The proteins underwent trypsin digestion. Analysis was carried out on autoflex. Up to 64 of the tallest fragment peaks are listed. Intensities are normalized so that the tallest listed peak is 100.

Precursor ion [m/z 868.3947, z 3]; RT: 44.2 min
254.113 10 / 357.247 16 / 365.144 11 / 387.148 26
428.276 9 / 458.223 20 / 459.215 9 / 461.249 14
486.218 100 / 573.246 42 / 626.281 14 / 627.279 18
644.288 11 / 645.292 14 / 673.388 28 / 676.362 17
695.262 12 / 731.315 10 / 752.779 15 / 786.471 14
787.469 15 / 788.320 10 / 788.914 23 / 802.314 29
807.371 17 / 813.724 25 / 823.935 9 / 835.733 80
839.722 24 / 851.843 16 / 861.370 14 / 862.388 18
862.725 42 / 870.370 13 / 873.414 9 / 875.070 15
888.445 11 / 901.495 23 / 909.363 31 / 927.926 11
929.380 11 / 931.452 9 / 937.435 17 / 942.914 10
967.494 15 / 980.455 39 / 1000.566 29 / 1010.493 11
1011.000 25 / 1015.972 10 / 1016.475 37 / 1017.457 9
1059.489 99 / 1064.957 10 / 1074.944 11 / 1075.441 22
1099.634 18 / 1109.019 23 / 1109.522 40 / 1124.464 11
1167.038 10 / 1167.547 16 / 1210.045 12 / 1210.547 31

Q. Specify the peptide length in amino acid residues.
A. Residue count: 25.

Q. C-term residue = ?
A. Lysine, symbol K.

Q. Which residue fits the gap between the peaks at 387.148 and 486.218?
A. The gap amounts to 99.070; the matching residue is valine (V) at residue mass 99.068.

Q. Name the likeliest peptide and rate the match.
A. SPSDVSASES[Phospho]PQHDVVDLGSTAPLK (90%)

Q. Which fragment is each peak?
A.
- y3 +PLK, 357.25
- y7, 673.39
- y8 +L, 786.47
- y9 +D, 901.50
- y10 +V, 1000.57
- y11 +V, 1099.63
- y13^2 +HD, 676.36
- y15^2 +PQ, 788.91
- y18^2 +SES[Phospho], 980.46
- y19^2 +A, 1015.97
- y20^2 +S, 1059.49
- y21^2 +V, 1109.02
- y23^2 +SD, 1210.05
- b4, 387.15
- b5 +V, 486.22
- b6 +S, 573.25
- b7 +A, 644.29
- b8 +S, 731.32
- b13^2, 695.26
- b14^2 +D, 752.78
- b15^2 +V, 802.31
- b16^2 +V, 851.84
- b17^2 +D, 909.36
- y17-H2O^2, 927.93
- y18-H3PO4^2, 931.45
- y20-H3PO4^2, 1010.49
- b3-H2O, 254.11
- b7-H2O, 626.28
- b10-H3PO4, 929.38
- a5, 458.22
- parent-H3PO4^3, 835.73
- parent-H2O^3, 862.39
- parent-NH3^3, 862.73
- y20-H3PO4^2 iso1, 1011.00
- y21^2 iso1, 1109.52
- y23^2 iso1, 1210.55

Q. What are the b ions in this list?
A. b4, b5, b6, b7, b8, b13, b14, b15, b16 and b17.

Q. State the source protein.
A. Transmembrane protein 102 (TMEM102, Q8N9M5), residues 209 to 233.

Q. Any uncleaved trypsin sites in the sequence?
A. Missed cleavages: none.